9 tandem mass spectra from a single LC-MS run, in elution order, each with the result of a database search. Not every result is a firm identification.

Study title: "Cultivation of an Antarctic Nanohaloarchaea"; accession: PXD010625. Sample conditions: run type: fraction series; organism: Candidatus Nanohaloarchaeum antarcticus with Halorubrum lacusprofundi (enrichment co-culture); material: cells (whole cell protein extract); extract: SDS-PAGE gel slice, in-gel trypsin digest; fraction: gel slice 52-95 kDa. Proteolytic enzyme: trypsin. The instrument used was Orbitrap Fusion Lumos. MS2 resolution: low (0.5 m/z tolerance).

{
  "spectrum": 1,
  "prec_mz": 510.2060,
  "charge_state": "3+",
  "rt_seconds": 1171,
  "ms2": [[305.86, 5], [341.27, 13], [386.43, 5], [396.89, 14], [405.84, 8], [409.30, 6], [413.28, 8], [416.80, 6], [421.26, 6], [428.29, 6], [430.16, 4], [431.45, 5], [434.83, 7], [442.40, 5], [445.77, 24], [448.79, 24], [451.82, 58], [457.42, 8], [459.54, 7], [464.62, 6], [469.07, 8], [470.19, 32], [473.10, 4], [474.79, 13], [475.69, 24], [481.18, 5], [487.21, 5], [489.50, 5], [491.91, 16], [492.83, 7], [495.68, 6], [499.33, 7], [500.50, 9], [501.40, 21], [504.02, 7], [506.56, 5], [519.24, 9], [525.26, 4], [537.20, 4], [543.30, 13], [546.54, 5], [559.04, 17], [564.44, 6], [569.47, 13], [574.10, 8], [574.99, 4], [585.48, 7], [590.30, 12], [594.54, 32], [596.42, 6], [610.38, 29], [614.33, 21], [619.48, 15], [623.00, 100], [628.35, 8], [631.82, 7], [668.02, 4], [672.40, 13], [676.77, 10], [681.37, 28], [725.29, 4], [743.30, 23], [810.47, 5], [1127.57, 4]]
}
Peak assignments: 470.19: y3; 559.04: y9++; 499.33: b5; 614.33: b6; 743.30: b7; 610.38: b11++; 481.18: b5-H2O; 725.29: b7-H2O
Candidates, best first:
  APQDSDEAGM[Carbamidomethyl]C[Carbamidomethyl]YK [0.30]
Observed mass: 1527.596 Da

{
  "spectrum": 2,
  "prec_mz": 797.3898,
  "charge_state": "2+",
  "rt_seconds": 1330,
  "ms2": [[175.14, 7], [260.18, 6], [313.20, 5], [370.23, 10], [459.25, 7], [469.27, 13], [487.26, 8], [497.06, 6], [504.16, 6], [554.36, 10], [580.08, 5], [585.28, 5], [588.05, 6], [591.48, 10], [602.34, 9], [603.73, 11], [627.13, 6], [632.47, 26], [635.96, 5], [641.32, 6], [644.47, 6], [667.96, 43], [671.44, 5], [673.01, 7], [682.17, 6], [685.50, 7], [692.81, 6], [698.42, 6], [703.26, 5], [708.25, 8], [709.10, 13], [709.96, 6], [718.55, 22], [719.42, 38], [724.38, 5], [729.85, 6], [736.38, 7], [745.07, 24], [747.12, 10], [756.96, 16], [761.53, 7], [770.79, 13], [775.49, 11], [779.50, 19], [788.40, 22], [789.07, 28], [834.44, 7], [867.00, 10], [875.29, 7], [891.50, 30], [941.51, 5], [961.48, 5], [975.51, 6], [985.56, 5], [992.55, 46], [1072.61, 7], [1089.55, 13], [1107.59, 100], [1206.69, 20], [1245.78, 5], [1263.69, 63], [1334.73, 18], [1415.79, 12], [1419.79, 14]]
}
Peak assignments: 175.14: y1; 591.48: y5; 719.42: y6; 834.44: y7; 891.50: y8; 992.55: y9; 497.06: y9++; 1107.59: y10; 554.36: y10++; 1206.69: y11; 603.73: y11++; 1263.69: y12; 632.47: y12++; 1334.73: y13; 667.96: y13++; 718.55: y14++; 747.12: y15++; 260.18: b3; 487.26: b6; 602.34: b7; 703.26: b8; 1419.79: b15; 1089.55: y10-H2O; 1245.78: y12-H2O; 313.20: b4-H2O; 370.23: b5-H2O; 469.27: b6-H2O; 585.28: b7-NH3; 685.50: b8-H2O; 985.56: b11-H2O; 1072.61: b12-H2O; 459.25: a6; 788.40: precursor-H2O++
Candidates, best first:
  TGTAGVDTGDKSTLDR [0.99]
Chemical formula: C63H108N20O28 | Precursor error: +0.5 ppm | Matched intensity: 69% | Observed mass: 1592.765 Da | Specificity: one end was not made by the enzyme | Order not shown by the fragments: S12-D15

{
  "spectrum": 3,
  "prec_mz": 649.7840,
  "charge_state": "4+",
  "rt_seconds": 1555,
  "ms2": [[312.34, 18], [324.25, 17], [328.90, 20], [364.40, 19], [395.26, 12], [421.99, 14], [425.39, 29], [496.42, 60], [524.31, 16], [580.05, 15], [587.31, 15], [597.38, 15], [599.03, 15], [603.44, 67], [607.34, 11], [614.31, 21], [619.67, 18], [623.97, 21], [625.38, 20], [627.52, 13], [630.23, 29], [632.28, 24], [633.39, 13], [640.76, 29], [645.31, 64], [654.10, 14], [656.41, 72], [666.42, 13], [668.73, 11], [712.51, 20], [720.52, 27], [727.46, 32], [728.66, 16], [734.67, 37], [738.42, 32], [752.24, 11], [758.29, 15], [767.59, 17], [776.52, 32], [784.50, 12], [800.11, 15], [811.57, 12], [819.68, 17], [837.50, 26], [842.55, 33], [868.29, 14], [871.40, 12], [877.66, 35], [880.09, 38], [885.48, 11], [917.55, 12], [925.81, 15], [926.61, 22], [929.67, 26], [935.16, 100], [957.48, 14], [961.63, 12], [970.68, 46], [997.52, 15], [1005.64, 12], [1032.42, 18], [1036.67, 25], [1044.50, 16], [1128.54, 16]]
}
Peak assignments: 312.34: y2; 425.39: y3; 496.42: y4; 656.41: y5; 328.90: y5++; 727.46: y6; 364.40: y6++; 842.55: y7; 957.48: y8; 1044.50: y9; 800.11: y14++; 880.09: y15++; 929.67: y16++; 1036.67: y18++; 324.25: b3; 395.26: b4; 524.31: b5; 625.38: b6; 738.42: b7; 837.50: b8; 997.52: b9; 1128.54: b10; 712.51: b13++; 776.52: b14++; 877.66: b16++; 935.16: b17++; 970.68: b18++; 607.34: b6-H2O; 767.59: b14-H2O++; 961.63: b18-H2O++; 597.38: a6; 734.67: y13++ or y19+++; 645.31: precursor-H2O++++; 728.66: y6 iso1
Candidates, best first:
  ADHAETLVC[Carbamidomethyl]MHASQSDDAC[Carbamidomethyl]ALHR via the M+1 peak [0.99]
Chemical formula: C103H163N35O38S3 | Matched intensity: 64% | Observed mass: 2595.107 Da (M+1 peak) | Order not shown by the fragments: A1-H3, H11-S13, H22-R23

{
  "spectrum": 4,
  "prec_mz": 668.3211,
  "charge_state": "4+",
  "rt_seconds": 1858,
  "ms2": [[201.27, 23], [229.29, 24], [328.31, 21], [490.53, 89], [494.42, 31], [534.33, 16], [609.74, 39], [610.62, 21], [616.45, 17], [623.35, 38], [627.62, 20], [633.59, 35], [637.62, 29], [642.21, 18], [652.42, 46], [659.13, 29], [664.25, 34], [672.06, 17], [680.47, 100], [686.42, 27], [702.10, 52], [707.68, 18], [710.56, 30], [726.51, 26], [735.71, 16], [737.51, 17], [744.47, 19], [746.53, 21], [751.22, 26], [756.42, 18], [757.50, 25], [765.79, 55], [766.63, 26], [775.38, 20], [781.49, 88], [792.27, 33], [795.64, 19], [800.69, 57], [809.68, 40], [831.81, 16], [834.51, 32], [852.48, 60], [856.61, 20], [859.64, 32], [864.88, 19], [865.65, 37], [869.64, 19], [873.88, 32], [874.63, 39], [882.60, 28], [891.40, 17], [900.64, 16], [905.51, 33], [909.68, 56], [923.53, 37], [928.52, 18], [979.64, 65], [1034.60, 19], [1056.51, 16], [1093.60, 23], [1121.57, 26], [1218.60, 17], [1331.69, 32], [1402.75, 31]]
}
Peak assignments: 494.42: y4; 623.35: y5; 680.47: y6; 781.49: y7; 852.48: y8; 923.53: y9; 726.51: y14++; 328.31: b3; 1218.60: b10; 1331.69: b11; 1402.75: b12; 702.10: b12++; 765.79: b13++; 809.68: b14++; 873.88: b15++; 909.68: b16++; 1034.60: y10-H2O; 1121.57: y11-H2O; 900.64: b16-H2O++; 201.27: a2
Candidates, best first:
  DLVFPHHENEIAQSEAATGETFAR via the M+1 peak [0.99]
Chemical formula: C116H173N33O40 | Matched intensity: 40% | Observed mass: 2669.255 Da (M+1 peak) | Order not shown by the fragments: D1-V3, F4-E10, T21-R24

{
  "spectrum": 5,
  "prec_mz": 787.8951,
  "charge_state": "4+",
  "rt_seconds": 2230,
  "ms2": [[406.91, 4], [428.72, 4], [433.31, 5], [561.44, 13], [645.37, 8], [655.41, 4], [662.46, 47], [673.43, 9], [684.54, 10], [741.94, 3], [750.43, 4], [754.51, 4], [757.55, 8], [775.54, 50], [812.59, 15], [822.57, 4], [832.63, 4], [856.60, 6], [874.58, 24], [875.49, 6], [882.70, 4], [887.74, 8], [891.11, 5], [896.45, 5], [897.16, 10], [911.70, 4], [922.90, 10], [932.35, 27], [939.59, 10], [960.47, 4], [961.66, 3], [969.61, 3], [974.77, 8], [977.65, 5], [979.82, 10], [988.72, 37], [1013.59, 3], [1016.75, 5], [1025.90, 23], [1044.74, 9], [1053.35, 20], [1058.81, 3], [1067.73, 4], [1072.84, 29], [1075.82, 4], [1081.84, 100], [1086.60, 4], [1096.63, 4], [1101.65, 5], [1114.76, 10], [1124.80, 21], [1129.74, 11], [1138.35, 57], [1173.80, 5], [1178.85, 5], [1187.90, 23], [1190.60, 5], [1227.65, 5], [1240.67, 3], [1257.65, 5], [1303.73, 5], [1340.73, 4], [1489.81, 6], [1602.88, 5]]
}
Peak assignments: nothing assigned
Candidates, best first: no peptide assigned
Observed mass: 3147.551 Da

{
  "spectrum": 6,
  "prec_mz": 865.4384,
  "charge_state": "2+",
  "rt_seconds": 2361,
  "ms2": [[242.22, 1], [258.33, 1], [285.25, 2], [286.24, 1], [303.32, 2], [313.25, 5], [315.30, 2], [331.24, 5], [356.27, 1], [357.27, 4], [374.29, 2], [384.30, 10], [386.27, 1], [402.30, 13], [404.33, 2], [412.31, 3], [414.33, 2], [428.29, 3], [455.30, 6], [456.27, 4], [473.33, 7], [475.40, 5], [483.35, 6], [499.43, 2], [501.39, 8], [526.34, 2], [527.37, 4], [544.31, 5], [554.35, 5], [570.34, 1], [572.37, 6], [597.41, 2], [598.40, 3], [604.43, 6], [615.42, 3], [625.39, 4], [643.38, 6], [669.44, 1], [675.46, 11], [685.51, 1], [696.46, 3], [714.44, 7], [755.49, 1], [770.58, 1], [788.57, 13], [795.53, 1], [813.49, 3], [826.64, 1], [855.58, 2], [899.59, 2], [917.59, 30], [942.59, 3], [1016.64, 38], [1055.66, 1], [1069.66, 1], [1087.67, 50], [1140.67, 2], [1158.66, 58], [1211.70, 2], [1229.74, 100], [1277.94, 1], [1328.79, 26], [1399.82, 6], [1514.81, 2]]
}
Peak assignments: nothing assigned
Candidates, best first: no reliable match
Observed mass: 1728.862 Da

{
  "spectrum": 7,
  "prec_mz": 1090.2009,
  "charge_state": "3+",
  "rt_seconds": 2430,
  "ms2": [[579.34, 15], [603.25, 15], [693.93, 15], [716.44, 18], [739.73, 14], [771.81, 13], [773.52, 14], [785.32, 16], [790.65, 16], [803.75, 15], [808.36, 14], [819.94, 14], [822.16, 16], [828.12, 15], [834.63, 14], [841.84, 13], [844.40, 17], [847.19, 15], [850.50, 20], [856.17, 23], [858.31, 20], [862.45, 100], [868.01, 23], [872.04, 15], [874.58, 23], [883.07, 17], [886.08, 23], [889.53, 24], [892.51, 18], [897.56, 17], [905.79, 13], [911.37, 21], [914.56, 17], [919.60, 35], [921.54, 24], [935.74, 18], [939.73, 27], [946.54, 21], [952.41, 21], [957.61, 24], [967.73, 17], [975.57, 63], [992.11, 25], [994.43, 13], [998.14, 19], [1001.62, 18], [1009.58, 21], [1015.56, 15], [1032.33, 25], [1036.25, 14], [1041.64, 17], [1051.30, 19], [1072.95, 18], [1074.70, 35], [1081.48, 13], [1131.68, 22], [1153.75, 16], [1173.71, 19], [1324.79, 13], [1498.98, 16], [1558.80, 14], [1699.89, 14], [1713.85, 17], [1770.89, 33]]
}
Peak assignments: 579.34: y5; 862.45: y8; 975.57: y9; 1074.70: y10; 1173.71: y11; 1498.98: y14; 1699.89: b15; 850.50: b15++; 1770.89: b16; 886.08: b16++; 992.11: b18++; 1015.56: b9-H2O
Candidates, best first:
  IVD[Carbamidomethyl]GETVFDGDHDEIAPDLVVIPADGFDLK [0.10]
  [Carbamidomethyl]-IVDGETVFDGDHDEIAPDLVVIPADGFDLK [0.10]
  IVDGE[Carbamidomethyl]TVFDGDHDEIAPDLVVIPADGFDLK [0.05]
  IVDGETVFD[Carbamidomethyl]GDHDEIAPDLVVIPADGFDLK [0.05]
These differ only in where the modification sits.
Observed mass: 3267.581 Da

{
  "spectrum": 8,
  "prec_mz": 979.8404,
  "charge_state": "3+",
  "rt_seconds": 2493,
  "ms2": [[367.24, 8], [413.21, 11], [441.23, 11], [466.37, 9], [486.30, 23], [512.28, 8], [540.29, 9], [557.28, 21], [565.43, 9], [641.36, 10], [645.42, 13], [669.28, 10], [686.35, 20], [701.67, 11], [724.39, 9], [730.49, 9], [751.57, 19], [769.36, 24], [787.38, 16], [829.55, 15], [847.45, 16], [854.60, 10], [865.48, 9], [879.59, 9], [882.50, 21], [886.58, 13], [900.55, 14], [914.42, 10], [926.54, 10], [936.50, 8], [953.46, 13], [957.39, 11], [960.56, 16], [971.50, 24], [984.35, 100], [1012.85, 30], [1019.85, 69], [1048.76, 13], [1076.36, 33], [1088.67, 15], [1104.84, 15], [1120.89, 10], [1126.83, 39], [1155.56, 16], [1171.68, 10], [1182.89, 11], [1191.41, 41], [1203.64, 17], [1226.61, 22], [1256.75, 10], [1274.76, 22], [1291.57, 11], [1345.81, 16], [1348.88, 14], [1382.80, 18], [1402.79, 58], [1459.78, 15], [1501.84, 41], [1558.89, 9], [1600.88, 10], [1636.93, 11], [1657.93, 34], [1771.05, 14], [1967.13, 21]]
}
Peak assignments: 645.42: y7; 847.45: y9; 960.56: y10; 1088.67: y11; 1203.64: y12; 1274.76: y13; 1345.81: y14; 1402.79: y15; 1501.84: y16; 751.57: y16++; 1600.88: y17; 1657.93: y18; 1771.05: y19; 1967.13: y21; 984.35: y21++; 1019.85: y22++; 1076.36: y23++; 1126.83: y24++; 1191.41: y25++; 1226.61: y26++; 1291.57: y27++; 1348.88: y28++; 557.28: b5; 686.35: b6; 787.38: b7; 900.55: b8; 971.50: b9; 1256.75: y13-H2O; 769.36: b7-H2O; 882.50: b8-H2O; 953.46: b9-H2O; 486.30: b4 or y5-NH3; 829.55: y18++ or y9-H2O
Candidates, best first:
  [Carbamidomethyl]-SPDEAETLAPVLGVVGAADKISDAAGDIAK [0.70]
Observed mass: 2936.499 Da

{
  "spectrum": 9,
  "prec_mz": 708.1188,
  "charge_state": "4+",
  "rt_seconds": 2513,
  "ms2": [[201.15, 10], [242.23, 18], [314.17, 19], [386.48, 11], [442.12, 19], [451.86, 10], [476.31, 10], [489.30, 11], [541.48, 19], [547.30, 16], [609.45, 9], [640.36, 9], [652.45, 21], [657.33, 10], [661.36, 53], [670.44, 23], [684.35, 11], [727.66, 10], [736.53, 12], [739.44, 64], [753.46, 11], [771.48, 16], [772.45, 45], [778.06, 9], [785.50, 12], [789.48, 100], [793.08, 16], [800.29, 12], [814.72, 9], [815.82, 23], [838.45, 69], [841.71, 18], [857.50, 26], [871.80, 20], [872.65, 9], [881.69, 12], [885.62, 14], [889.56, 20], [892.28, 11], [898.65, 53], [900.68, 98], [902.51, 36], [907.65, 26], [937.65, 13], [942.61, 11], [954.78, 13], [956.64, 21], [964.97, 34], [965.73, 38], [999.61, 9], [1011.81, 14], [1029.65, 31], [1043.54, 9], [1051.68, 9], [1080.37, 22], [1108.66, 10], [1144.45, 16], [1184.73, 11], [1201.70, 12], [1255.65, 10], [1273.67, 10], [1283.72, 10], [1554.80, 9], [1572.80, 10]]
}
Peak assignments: 476.31: y4; 547.30: y5; 661.36: y6; 789.48: y7; 902.51: y8; 451.86: y8++; 815.82: y14++; 900.68: y16++; 964.97: y17++; 1080.37: y19++; 242.23: b2; 442.12: b4; 541.48: b5; 670.44: b6; 771.48: b7; 907.65: b16++; 772.45: y7-NH3; 885.62: y8-NH3; 652.45: b6-H2O; 753.46: b7-H2O; 898.65: b16-H2O++; 1011.81: b18-H2O++; 1029.65: y18++ or b9
Candidates, best first:
  IQAEVETEEGIDRIETLIQNAETVK via the M+1 peak [0.99]
Chemical formula: C120H202N32O46 | Matched intensity: 53% | Observed mass: 2828.446 Da (M+1 peak) | Order not shown by the fragments: I1-Q2, A3-E4, G10-I11, D12-T16, E22-K25